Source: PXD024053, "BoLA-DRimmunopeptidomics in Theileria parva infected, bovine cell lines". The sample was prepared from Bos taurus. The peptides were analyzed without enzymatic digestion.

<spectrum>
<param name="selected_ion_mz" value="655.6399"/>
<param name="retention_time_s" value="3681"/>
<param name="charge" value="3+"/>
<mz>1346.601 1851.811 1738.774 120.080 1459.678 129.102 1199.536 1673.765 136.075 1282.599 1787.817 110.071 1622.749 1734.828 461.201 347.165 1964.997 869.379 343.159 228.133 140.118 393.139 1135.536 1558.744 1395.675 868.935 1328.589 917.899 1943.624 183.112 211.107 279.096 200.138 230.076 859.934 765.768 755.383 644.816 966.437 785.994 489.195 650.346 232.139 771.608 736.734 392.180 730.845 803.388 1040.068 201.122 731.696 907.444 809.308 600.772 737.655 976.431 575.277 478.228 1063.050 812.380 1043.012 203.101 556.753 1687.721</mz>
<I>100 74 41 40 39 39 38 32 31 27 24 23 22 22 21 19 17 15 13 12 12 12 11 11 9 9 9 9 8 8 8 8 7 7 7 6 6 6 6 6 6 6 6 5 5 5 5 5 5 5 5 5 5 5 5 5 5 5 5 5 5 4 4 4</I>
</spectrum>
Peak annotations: 232.139 (y2 +RG) | 347.165 (y3 +D) | 575.277 (y5 +LD) | 556.753 (y9++) | 1199.536 (y10 +S) | 1346.601 (y11 +F) | 1459.678 (y12 +I) | 1622.749 (y13 +Y) | 869.379 (y14++ +D) | 1851.811 (y15 +N) | 228.133 (b2 +LN) | 343.159 (b3 +D) | 1135.536 (y10-CH4SO) | 1282.599 (y11-CH4SO) | 1328.589 (y11-H2O) | 1395.675 (y12-CH4SO) | 1558.744 (y13-CH4SO) | 1673.765 (y14-CH4SO) | 1787.817 (y15-CH4SO) | 917.899 (y15-NH3++) | 211.107 (b2-NH3) | 489.195 (b4-NH3) | 200.138 (a2) | 230.076 (internal ND) | 279.096 (internal DY) | 392.180 (internal DYI) | 393.139 (internal NDY) | 478.228 (internal SFDK) | 120.080 (immonium F) | 136.075 (immonium Y)
Proposed peptide: LNDYIFSFDKM(ox)LDDRG, probability 0.99
Chemical formula: C87H129N21O29S
Calculated mass: 1963.8986 Da
Explained intensity: 65%
Cleavages seen: 10 of 15
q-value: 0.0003
Source protein: Arginine--tRNA ligase, cytoplasmic (RARS1, A7YW98)
Protein positions: 513-528